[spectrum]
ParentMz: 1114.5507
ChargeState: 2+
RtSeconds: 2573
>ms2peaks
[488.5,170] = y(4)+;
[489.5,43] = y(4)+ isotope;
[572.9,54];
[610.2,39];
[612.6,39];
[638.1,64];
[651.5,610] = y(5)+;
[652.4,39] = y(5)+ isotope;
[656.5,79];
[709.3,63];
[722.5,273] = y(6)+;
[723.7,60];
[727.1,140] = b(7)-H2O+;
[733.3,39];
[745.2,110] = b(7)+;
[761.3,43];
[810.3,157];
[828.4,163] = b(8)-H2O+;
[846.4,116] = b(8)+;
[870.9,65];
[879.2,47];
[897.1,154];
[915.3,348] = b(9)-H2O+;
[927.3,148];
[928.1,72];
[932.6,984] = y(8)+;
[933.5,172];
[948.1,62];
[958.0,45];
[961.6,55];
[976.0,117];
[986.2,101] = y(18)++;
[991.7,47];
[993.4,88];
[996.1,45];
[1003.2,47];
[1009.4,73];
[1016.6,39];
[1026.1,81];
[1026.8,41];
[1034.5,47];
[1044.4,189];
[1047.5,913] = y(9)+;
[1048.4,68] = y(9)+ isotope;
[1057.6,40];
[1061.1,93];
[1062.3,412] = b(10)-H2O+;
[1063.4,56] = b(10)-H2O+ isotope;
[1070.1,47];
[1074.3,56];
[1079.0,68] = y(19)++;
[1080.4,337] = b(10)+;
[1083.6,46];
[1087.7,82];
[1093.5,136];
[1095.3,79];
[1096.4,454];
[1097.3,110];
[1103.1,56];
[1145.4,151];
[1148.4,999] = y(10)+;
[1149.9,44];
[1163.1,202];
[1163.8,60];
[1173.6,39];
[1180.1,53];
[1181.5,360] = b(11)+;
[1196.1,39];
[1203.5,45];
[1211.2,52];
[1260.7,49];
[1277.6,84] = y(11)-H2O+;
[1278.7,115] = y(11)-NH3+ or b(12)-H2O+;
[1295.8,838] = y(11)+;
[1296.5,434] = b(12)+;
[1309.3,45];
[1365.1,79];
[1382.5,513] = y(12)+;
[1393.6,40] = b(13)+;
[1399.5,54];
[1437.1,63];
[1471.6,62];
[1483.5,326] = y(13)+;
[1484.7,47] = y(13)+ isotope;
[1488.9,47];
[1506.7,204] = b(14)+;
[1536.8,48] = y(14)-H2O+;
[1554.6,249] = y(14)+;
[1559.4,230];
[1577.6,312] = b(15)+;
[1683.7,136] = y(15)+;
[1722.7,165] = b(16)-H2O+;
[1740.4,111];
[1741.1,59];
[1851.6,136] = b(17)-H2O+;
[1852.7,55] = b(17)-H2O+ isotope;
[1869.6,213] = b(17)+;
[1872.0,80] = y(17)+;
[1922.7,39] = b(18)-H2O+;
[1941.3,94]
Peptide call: AWVSTEATSFTDPLAYEAIR
Posterior probability: 99%
Chemical formula: C101H150N24O33
Mass error: +3.2 ppm
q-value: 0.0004
Organism: Acetobacterium wieringae
Observed mass: 2227.087 Da
Cleavage: one end was not made by the enzyme

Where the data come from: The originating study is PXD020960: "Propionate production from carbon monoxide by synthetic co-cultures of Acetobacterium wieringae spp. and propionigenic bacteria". Species listed for the study: Acetobacterium wieringae and Anaerotignum neopropionicum DSM 3847. Sample conditions: strain: Acetobacterium wieringae strain JM + Anaerotignum neopropionicum DSM 3847; material: cell pellet; treatment: carbon monoxide with 20 mM acetate; medium: basal medium with 1 mM formate, 0.1 g/L yeast extract, 20 mM acetate, CO/N2/CO2 (50:30:20) headspace; time: day 4; extract: SDS lysate, in-gel trypsin digest; fraction: gel slice 2. Digested with trypsin. The peptide ions were fragmented by CID; the mass spectrometer was LTQ Orbitrap. The fragment scans are low resolution (about ±0.5 m/z).